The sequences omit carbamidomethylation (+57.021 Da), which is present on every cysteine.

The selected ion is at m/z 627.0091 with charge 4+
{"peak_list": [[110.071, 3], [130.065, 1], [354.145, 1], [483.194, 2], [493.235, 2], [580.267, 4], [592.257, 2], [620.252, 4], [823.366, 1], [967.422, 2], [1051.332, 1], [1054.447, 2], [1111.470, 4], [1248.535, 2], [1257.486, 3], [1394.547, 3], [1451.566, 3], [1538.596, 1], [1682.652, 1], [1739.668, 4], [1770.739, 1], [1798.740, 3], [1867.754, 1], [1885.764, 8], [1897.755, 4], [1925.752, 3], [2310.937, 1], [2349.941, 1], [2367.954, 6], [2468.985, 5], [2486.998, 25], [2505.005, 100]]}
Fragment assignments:
  493.24 y5
  580.27 y6 +S
  823.37 y8 +GW
  967.42 y10 +GS
  1054.45 y11 +S
  1111.47 y12 +G
  1248.54 y13 +H
  1798.74 y18
  1885.76 y19 +S
  2310.94 y24
  2367.95 y25 +G
  483.19 b6
  620.25 b7 +H
  354.15 b8^2 +S
  1257.49 b13
  1394.55 b14 +H
  1451.57 b15 +G
  1538.60 b16 +S
  1682.65 b18 +GS
  1739.67 b19 +G
  1925.75 b20 +W
  1867.75 y19-H2O
  2349.94 y25-H2O
  592.26 a7
  1897.76 a20
  2505.01 p
  110.07 Imm-H
Matches:
1) HGSGSGHSSS(+27.99)YGQHGSGSGWSSSSGR	0.40
2) HGSGSGHSS(+27.99)SYGQHGSGSGWSSSSGR	0.40
3) HGSGSGHS(+27.99)SSYGQHGSGSGWSSSSGR	0.05
Neutral mass: 2504.007 Da

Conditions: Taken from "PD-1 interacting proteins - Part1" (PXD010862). Species of origin: Mus musculus. Sample conditions: material: CD4+ effector T cells; extract: Strep-Tactin affinity purification of PD-1 complexes. Proteolysis: trypsin. The spectra were recorded on Orbitrap Fusion Lumos. Fragment peaks have been charge-reduced to 1+ wherever their charge could be determined.